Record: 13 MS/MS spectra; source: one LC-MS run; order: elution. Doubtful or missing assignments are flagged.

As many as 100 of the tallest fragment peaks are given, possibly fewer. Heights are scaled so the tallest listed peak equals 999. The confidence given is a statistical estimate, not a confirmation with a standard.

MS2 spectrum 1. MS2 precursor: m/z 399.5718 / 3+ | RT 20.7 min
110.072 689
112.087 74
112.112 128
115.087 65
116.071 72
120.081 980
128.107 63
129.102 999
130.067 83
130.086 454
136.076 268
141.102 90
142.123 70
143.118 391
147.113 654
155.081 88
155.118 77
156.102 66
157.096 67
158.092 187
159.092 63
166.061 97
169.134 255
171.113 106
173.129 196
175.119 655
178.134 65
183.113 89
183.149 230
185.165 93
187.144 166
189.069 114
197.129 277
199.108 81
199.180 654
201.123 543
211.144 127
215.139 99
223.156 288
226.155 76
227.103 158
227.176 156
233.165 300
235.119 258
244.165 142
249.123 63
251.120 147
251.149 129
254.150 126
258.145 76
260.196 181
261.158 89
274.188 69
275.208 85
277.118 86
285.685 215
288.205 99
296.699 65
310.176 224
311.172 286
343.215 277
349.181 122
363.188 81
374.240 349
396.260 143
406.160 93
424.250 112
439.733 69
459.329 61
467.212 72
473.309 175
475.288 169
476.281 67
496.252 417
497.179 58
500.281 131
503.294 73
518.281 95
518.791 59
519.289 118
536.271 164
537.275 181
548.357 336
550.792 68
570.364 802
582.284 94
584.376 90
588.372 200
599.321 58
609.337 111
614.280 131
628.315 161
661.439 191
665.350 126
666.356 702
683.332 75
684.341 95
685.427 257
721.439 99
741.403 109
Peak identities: no assignments
Peptide candidates: unidentified
Measured neutral mass: 1195.694 Da

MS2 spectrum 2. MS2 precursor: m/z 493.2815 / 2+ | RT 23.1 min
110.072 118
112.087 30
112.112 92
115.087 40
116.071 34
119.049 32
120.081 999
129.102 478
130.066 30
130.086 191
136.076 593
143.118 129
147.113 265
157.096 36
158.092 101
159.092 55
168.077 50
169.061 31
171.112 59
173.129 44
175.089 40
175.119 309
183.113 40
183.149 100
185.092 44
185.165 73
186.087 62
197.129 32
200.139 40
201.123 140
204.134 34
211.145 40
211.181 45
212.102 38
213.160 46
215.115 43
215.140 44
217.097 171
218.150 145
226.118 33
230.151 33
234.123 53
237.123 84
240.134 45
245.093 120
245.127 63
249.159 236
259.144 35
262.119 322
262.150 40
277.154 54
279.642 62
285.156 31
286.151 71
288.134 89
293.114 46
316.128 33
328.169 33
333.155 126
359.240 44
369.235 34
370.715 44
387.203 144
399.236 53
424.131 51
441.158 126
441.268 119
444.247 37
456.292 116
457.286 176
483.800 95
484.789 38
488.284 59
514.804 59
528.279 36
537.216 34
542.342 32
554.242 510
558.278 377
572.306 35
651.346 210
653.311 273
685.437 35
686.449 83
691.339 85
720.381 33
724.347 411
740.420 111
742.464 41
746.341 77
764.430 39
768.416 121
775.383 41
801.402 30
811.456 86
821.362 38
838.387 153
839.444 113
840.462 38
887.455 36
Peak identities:
ion	m/z
immonium R-17	112.087
immonium F	120.081
y1-18	129.102
y1-17	130.086
y1	147.113
y2-18	200.139
y2-17	201.123
y2	218.150
b4(2+)	279.642
b2	288.134
b5(2+)	328.169
b4	558.278
a6	740.420
b6	768.416
a7	811.456
b7	839.444
Peptide candidates: {"(+26)-NFRNPLAK": "80%"}
Measured neutral mass: 984.548 Da

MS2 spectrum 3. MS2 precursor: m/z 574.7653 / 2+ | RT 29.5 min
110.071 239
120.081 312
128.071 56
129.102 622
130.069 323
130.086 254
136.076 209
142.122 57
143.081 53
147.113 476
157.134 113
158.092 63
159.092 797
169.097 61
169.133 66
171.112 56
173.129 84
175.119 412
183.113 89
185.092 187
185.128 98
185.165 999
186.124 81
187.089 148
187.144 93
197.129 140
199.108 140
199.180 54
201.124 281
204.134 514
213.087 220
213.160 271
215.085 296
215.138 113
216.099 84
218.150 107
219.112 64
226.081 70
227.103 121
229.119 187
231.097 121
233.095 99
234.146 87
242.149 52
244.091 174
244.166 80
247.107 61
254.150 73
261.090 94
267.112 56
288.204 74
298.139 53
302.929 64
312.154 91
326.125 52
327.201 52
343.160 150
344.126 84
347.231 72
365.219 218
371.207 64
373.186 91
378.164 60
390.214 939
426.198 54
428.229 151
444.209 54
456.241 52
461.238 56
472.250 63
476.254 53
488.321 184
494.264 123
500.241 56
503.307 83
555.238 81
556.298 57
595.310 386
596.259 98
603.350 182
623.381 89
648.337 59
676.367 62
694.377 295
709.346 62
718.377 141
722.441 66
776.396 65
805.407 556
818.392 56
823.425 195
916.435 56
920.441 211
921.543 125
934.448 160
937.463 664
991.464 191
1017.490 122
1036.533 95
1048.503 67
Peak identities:
ion	m/z
a1	130.069
y1-17	158.092
y1	175.119
a2	187.089
b2	215.085
y2	288.204
b3	344.126
y4	488.321
y5	603.350
y6	718.377
y7	805.407
y8-18	916.435
y8	934.448
y9	991.464
Peptide candidates: {"(+26)-MGESDDSILR": "75%"}
Measured neutral mass: 1147.516 Da

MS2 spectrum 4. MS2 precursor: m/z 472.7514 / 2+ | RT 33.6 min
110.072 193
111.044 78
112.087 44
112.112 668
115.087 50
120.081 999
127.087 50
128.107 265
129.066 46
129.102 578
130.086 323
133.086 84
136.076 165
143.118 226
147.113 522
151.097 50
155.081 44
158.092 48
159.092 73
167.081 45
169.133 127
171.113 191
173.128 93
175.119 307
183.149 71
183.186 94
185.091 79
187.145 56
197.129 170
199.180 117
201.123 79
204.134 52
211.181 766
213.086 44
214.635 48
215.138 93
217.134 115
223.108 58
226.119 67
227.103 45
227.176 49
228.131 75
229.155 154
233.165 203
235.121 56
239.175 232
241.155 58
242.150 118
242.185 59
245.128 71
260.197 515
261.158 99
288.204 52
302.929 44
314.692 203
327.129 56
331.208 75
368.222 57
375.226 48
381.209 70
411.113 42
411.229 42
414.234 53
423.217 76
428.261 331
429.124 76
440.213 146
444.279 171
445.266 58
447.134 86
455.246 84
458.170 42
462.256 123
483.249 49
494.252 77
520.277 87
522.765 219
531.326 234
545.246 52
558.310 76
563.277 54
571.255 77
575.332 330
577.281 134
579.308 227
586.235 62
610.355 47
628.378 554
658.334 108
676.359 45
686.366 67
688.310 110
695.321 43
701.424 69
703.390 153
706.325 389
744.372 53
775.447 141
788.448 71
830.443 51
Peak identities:
ion	m/z
y1-18	129.102
y1-17	130.086
y1	147.113
a2	211.181
b2	239.175
y2-18	242.185
y2	260.197
b3	368.222
y3	375.226
EDSD internal	447.134
a4	455.246
y4	462.256
b4	483.249
y5	577.281
y6-18	688.310
y6	706.325
Peptide candidates: {"(+26)-VLEDSDLK": "80%"}
Measured neutral mass: 943.488 Da

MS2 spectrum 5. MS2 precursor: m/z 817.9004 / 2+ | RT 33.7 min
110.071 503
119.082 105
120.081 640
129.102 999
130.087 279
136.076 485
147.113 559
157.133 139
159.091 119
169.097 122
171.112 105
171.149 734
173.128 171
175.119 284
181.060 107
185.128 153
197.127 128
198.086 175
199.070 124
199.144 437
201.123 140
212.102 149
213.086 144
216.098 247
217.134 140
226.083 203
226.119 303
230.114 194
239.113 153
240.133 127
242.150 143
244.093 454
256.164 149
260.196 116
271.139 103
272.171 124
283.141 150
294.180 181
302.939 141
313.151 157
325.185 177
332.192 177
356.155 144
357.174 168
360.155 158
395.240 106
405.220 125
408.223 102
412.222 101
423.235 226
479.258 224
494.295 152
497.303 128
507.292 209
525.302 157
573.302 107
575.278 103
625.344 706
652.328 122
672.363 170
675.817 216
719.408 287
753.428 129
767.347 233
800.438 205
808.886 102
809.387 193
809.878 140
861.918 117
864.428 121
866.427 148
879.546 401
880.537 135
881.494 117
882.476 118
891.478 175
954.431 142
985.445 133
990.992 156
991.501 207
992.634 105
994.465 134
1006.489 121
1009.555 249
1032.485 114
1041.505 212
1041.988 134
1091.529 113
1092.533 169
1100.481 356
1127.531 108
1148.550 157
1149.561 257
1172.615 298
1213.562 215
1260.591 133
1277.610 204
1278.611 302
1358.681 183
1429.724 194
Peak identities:
ion	m/z
immonium F	120.081
y1-18	129.102
y1-17	130.087
y1	147.113
y2	294.180
y3-17	405.220
y5	652.328
y6	767.347
precursor-18(2+)	808.886
precursor-17(2+)	809.387
y7	866.427
y8	994.465
y9	1091.529
y10	1148.550
b11	1213.562
Peptide candidates: {"KTEQGPQVDETQFK": "90%"}
Molecular formula: C70H111N19O26
Calculated monoisotopic mass: 1633.7948 Da
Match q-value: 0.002
From protein: Aldehyde dehydrogenase, mitochondrial (ALDH2, P05091)
Measured neutral mass: 1633.786 Da

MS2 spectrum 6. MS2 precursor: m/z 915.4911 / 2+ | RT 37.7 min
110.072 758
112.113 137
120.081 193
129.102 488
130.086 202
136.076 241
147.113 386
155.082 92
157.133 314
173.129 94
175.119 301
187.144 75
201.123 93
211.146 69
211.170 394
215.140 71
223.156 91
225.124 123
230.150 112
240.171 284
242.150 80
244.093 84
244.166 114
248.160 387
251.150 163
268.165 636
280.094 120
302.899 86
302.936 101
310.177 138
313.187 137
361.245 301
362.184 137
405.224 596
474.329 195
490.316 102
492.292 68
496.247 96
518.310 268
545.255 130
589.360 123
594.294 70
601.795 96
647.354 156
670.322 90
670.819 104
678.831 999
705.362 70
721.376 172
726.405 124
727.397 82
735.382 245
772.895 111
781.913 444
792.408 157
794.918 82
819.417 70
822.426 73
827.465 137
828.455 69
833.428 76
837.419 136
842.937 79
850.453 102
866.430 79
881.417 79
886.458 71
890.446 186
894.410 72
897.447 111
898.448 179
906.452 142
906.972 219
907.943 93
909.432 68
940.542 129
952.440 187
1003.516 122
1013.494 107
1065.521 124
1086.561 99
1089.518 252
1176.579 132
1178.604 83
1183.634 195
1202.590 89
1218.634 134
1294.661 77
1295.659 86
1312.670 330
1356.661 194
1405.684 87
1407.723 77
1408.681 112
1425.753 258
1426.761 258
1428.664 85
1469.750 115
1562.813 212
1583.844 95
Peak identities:
ion	m/z
immonium H	110.072
a1	112.113
y1-18	129.102
y1-17	130.086
y1	147.113
LT-28 internal	187.144
LT internal	215.140
HL-28 internal	223.156
y2-18	230.150
a2	240.171
EN internal	244.093
y2	248.160
HL internal	251.150
b2	268.165
y3	361.245
b3	405.224
y4	474.329
a4	490.316
b4	518.310
y5	589.360
b5	647.354
b11-17(2+)	670.322
b11-17(2+) 13C	670.819
b11(2+)	678.831
y6	726.405
b12(2+)	735.382
y13-18(2+)	772.895
y13(2+)	781.913
y7	827.465
b14-18(2+)	833.428
y14-17(2+)	837.419
b7	890.446
precursor-17(2+)	906.972
y8	940.542
b8	1003.516
b9-18	1086.561
y10	1183.634
y11-18	1294.661
y11-17	1295.659
y11	1312.670
b11	1356.661
y12-18	1407.723
y12	1425.753
y12 13C	1426.761
b12	1469.750
y13	1562.813
Peptide candidates: {"(+26)-LQHLENELTHDIITK": "85%"}
Calculated monoisotopic mass: 1828.9683 Da
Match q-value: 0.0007
From protein: Alpha-1-antitrypsin (SERPINA1, P01009)
Measured neutral mass: 1828.968 Da

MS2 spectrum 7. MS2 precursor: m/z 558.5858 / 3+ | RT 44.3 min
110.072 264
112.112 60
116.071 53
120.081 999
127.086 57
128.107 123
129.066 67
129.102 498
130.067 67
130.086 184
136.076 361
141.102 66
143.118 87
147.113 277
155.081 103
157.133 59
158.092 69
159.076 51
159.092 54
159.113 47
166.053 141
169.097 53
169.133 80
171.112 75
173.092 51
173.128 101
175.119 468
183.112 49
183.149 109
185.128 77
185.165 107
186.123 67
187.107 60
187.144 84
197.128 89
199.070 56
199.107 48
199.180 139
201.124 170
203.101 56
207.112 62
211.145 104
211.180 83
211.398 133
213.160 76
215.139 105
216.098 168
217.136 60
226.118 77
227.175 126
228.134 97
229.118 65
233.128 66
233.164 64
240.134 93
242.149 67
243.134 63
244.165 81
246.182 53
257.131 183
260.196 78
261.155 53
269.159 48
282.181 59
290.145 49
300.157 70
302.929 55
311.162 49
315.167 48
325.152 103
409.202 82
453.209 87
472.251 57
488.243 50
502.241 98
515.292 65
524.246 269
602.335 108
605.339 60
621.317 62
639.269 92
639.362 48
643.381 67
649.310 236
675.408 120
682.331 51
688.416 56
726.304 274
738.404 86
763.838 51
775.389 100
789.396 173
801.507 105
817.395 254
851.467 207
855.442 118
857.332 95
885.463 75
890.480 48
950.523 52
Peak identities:
ion	m/z
immonium F	120.081
immonium Y	136.076
y1-17	158.092
y1	175.119
y2	290.145
b5(2+)	325.152
b7(2+)	409.202
y3	453.209
b4	502.241
y4	524.246
a5	621.317
y5	639.269
b5	649.310
y6	726.304
b7	817.395
y7	857.332
Peptide candidates: {"(+26)-FGDRFPAMSDAYDR": "50%"}
Measured neutral mass: 1672.736 Da

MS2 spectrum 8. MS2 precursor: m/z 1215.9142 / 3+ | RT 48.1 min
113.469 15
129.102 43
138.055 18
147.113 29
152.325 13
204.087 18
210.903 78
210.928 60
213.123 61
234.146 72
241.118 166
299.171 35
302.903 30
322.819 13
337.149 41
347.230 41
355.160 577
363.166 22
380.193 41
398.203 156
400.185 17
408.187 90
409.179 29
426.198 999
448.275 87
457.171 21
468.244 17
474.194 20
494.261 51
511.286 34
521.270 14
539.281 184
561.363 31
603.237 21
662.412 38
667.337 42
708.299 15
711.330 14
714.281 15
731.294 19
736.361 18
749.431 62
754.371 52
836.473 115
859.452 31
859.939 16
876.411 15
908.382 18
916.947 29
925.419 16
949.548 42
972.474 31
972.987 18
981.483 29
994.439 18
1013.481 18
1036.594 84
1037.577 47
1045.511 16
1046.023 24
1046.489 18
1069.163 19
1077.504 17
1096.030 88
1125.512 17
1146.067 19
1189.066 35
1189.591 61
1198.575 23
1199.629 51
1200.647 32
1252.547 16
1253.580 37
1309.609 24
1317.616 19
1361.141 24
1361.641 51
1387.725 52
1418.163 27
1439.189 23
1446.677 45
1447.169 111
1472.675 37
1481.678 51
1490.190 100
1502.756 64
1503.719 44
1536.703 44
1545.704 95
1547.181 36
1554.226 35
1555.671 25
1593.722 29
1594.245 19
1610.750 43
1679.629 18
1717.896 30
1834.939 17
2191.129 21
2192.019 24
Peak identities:
ion	m/z
y1-18	129.102
y1	147.113
a2	213.123
y2	234.146
b2	241.118
NAL internal	299.171
b3-18	337.149
y3	347.230
b3	355.160
a4	398.203
b4-18	408.187
b4-17	409.179
b4	426.198
y4	448.275
a5	511.286
b5-18	521.270
b5	539.281
y5	561.363
y6	662.412
b6	667.337
b7-18	736.361
y7	749.431
b7	754.371
y8	836.473
y16(2+)	859.452
y17(2+)	916.947
b9	925.419
y9	949.548
y18-17(2+)	972.474
y10	1036.594
y19(2+)	1045.511
y20(2+)	1096.030
y22(2+)	1189.066
y11	1199.629
b12-17	1252.547
y24(2+)	1317.616
y25(2+)	1361.141
y25(2+) 13C	1361.641
y13	1387.725
y26(2+)	1418.163
y27(2+)	1446.677
y27(2+) 13C	1447.169
y28-17(2+)	1481.678
y28(2+)	1490.190
y14	1502.756
y29-17(2+)	1545.704
y29(2+)	1554.226
y30(2+)	1610.750
y16	1717.896
Peptide candidates: {"(+26)-VDNALQSGNSQESVTEQDSKDSTYSLSSTLTLSK": "90%"}
Calculated monoisotopic mass: 3644.7177 Da
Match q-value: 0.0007
Measured neutral mass: 3644.721 Da

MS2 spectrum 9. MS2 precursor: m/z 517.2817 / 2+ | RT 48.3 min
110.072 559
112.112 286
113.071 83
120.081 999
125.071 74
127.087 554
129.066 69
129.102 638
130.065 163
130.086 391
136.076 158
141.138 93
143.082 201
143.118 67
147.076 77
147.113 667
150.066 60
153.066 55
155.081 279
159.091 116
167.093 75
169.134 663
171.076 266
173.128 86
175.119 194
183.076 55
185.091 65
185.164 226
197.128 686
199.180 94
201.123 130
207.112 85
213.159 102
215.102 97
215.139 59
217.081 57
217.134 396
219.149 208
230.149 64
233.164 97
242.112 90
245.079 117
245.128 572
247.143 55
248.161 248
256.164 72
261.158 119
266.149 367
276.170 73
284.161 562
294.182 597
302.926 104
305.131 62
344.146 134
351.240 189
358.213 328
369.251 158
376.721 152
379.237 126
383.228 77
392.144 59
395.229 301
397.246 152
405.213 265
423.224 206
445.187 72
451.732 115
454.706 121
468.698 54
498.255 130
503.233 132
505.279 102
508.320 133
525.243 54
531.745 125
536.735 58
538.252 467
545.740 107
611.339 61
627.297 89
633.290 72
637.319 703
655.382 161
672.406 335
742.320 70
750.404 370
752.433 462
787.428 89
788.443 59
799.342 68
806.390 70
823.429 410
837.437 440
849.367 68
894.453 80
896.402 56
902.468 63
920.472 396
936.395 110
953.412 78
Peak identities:
ion	m/z
a1	112.112
immonium F	120.081
y1-18	129.102
y1-17	130.086
y1	147.113
a2	169.134
b2	197.128
a3	256.164
b3-18	266.149
y2-18	276.170
b3	284.161
y2	294.182
VDE internal	344.146
a4	369.251
b4-18	379.237
DEF internal	392.144
b4	397.246
y3-18	405.213
y3	423.224
y4	538.252
b6	611.339
y5	637.319
y6	750.404
y7	837.437
y8	894.453
Peptide candidates: {"(+26)-LGSLVDEFK": "70%"}
Measured neutral mass: 1032.549 Da

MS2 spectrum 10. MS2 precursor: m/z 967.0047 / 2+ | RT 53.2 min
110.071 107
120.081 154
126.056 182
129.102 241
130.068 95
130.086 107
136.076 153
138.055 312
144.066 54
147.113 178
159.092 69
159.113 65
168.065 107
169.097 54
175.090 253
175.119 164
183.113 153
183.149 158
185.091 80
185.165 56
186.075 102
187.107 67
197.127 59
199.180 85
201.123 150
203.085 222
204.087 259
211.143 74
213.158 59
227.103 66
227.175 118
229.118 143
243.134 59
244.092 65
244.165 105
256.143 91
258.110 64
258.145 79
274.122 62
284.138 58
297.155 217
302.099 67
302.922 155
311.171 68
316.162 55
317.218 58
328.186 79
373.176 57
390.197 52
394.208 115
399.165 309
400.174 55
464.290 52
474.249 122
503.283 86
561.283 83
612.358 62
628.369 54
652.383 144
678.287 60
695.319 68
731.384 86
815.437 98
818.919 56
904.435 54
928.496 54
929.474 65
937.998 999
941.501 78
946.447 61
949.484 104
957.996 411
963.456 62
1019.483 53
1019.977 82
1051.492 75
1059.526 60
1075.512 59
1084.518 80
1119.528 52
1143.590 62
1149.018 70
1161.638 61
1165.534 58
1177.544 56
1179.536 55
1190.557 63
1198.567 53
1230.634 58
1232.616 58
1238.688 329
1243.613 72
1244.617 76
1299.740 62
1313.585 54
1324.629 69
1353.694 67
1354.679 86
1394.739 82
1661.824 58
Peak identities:
ion	m/z
immonium H	110.071
y1-18	129.102
y1-17	130.086
immonium Y	136.076
y1	147.113
immonium W	159.092
b2	183.113
b3	297.155
PNV internal	311.171
b4	394.208
PWD internal	399.165
y6	652.383
b6-17	678.287
b6	695.319
y7	815.437
y14(2+)	818.919
precursor-18(2+)	957.996
y11	1238.688
y12	1353.694
Peptide candidates: {"(+26)-VGNPWDPNVLYGPLHTK": "85%"}
Calculated monoisotopic mass: 1931.9894 Da
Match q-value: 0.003
From protein: Alpha-aminoadipic semialdehyde dehydrogenase (ALDH7A1, P49419)
Measured neutral mass: 1931.995 Da

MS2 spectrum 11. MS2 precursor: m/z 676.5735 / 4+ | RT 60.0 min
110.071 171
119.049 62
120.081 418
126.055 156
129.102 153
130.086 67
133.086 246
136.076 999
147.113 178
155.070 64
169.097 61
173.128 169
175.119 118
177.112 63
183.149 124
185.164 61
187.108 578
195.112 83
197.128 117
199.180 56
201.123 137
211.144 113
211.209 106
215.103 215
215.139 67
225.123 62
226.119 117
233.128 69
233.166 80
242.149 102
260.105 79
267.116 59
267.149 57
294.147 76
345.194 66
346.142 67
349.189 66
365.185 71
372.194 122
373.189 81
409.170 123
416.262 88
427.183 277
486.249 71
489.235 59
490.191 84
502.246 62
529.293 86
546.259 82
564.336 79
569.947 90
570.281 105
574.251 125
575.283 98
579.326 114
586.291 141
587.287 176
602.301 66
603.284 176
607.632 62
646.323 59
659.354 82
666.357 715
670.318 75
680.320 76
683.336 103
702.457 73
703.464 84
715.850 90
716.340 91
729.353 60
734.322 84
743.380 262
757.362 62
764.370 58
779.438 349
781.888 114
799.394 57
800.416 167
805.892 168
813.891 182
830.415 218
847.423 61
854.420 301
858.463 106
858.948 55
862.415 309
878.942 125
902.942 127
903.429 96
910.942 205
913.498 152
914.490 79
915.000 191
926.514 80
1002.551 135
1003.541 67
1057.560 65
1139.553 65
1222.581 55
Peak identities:
ion	m/z
immonium H	110.071
y1-18	129.102
y1-17	130.086
immonium Y	136.076
y1	147.113
a2	187.108
b2	215.103
AGL internal	242.149
MAG internal	260.105
b3	346.142
y3	349.189
MAGL internal	373.189
y4	486.249
PLYD internal	489.235
y14(3+)	569.947
y14(3+) 13C	570.281
b6	587.287
y15(3+)	602.301
b7-64	670.318
PPPLYD internal	683.336
b7	734.322
y12(2+)	757.362
y13(2+)	805.892
y14(2+)	854.420
y15(2+)	902.942
Peptide candidates: {"DVMAGLM(ox)YPPPLYDAHELWHAMK via the M+2 peak": "65%", "DVM(ox)AGLMYPPPLYDAHELWHAMK via the M+2 peak": "15%", "DVMAGLMYPPPLYDAHELWHAM(ox)K via the M+2 peak": "15%"}
Positional isomers that this scan does not fully resolve.
From protein: Annexin A10 (ANXA10, Q9UJ72)
Measured neutral mass: 2702.265 Da (M+2 peak)

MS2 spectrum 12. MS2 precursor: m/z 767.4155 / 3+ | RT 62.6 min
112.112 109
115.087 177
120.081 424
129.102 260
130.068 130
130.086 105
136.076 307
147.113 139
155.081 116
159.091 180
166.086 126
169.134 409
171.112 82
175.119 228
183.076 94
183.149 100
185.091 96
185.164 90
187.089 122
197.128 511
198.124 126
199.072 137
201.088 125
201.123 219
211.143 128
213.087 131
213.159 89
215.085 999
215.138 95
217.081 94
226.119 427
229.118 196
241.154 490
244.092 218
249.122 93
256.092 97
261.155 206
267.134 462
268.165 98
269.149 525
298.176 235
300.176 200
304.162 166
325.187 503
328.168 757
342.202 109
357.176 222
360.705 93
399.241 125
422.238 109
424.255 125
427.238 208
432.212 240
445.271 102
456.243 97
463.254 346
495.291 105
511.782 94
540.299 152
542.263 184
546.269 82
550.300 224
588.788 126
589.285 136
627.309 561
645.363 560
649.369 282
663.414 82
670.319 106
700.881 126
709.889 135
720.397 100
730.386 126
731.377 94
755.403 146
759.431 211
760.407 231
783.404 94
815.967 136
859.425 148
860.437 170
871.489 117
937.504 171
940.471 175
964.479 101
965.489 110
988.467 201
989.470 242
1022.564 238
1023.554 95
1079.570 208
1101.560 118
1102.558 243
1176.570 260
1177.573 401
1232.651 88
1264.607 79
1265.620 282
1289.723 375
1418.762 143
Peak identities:
ion	m/z
a1	130.068
y1	175.119
a2	187.089
b2	215.085
PLG internal	268.165
a3	300.176
y2	304.162
LGPG internal	325.187
b3	328.168
LVE internal	342.202
DQL internal	357.176
a4	399.241
PLGPG internal	422.238
b4	427.238
LVDQ internal	456.243
y8(2+)	463.254
y9(2+)	511.782
y10(2+)	540.299
b5	542.263
y5	627.309
y12(2+)	645.363
b6	670.319
y13-18(2+)	700.881
y13(2+)	709.889
y6	755.403
b7	783.404
y15(2+)	815.967
y16-17(2+)	871.489
y17(2+)	937.504
y9	1022.564
y10	1079.570
y12	1289.723
y13	1418.762
Peptide candidates: {"(+26)-MGLVDQLVEPLGPGLKPPEER": "90%"}
Calculated monoisotopic mass: 2299.2246 Da
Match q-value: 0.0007
From protein: Trifunctional enzyme subunit alpha, mitochondrial (HADHA, P40939)
Measured neutral mass: 2299.225 Da

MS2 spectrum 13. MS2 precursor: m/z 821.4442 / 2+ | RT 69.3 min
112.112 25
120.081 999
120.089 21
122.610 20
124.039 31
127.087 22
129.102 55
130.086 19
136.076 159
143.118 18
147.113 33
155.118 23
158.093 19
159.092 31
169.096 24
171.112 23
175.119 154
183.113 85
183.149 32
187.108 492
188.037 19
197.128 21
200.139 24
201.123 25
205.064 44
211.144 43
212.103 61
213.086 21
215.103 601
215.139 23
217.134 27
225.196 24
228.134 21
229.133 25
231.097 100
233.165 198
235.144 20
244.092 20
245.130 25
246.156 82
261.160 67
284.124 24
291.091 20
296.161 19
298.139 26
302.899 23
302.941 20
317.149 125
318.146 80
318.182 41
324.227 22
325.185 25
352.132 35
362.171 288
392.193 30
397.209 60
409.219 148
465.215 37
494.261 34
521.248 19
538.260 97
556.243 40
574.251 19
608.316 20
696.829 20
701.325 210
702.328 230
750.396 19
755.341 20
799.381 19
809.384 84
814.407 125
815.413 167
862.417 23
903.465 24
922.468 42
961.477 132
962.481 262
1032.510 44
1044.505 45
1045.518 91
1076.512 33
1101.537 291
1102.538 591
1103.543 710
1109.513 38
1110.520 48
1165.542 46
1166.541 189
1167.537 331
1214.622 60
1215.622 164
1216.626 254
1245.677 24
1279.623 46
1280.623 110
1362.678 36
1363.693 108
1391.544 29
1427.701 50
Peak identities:
ion	m/z
y1-18	129.102
y1-17	130.086
immonium Y	136.076
y1	147.113
a2	155.118
immonium W	159.092
b2	183.113
b4	397.209
b5	494.261
y13-17(2+)	750.396
y6	809.384
y7	922.468
y10	1245.677
Peptide candidates: {"(+26)-VGVDPLIIPTDYWK": "30%"}
Measured neutral mass: 1640.874 Da

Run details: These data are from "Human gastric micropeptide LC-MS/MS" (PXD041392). Material from Homo sapiens was analysed. The sample: extract: 3-10 kDa ultrafiltration fraction. Proteins were subjected to digestion with trypsin. The peptide ions were fragmented by HCD; the mass spectrometer was Orbitrap Fusion Lumos.